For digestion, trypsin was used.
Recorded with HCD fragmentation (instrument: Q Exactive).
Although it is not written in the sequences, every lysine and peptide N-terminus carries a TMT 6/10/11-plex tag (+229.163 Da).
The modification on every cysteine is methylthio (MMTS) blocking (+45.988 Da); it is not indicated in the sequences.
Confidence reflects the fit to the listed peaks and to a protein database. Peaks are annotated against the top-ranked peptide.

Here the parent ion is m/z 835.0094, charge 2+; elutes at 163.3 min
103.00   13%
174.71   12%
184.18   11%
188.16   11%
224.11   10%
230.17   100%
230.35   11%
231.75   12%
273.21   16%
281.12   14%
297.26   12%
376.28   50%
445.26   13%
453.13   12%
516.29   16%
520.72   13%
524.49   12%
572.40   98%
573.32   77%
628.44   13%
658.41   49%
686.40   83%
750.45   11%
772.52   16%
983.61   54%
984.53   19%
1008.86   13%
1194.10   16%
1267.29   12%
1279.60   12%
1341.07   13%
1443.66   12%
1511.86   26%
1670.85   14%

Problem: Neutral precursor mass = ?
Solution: 1668.004 Da, i.e. (m/z − 1.00728) × 2.

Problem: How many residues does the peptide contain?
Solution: Peptide length = 14 residues.

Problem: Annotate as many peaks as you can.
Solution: 376.28 [y1] | 572.40 [y3] | 772.52 [y5] | 983.61 [y8] | 445.26 [b3] | 516.29 [b4] | 573.32 [b5] | 686.40 [b6] | 984.53 [b10] | 273.21 [a1] | 658.41 [a6] | 230.17 [whole tag]

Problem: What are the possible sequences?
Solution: ASGAGLPGGSLPVK
Confidence: almost certain